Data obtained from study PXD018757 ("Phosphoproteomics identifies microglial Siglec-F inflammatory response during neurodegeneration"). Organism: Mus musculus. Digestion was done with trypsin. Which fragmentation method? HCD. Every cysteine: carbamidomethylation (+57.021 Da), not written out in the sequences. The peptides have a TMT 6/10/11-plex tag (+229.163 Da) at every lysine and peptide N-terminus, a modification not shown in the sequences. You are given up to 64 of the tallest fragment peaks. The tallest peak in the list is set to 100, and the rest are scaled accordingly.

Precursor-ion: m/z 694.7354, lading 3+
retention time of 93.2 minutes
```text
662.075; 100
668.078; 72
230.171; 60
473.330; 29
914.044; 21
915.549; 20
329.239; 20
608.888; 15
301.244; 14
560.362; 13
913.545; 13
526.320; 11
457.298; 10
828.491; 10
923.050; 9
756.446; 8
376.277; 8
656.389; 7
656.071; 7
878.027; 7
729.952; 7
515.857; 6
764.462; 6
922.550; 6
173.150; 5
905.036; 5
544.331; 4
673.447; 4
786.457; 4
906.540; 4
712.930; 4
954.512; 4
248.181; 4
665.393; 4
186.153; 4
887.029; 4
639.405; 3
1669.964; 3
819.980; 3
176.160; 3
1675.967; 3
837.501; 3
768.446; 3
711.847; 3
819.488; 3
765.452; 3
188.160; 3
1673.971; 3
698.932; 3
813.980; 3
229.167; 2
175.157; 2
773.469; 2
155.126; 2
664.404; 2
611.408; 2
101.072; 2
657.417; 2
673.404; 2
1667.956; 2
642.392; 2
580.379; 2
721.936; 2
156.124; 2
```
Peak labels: [(376.277, "y1"), (473.330, "y2"), (560.362, "y3"), (673.447, "y4"), (515.857, "y5++"), (580.379, "y6++"), (608.888, "y7++"), (673.404, "y8++"), (729.952, "y9++"), (329.239, "b1"), (457.298, "b2"), (664.404, "y8-H2O++"), (764.462, "y10-H3PO4++"), (828.491, "y11-H3PO4++"), (526.320, "b3-H3PO4"), (639.405, "b4-H3PO4"), (768.446, "b5-H3PO4"), (954.512, "b7-H3PO4"), (656.389, "b8-H3PO4++"), (712.930, "b9-H3PO4++"), (756.446, "b10-H3PO4++"), (301.244, "a1"), (662.075, "prec-H3PO4+++"), (544.331, "internal-GEK"), (657.417, "internal-GEKL"), (101.072, "imm. Q"), (230.171, "intact tag")]
Peptide candidates:
* VQS[+79.9663]LEGEKLSPK, probability 0.99
Elemental formula: C81[13C]12H160N18[15N]3O29P | Monoisotopic mass: 2081.1742 Da | Share of listed intensity explained: 60% | Backbone bonds with an ion: 11 of 11 | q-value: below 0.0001 | Measured neutral mass: 2081.184 Da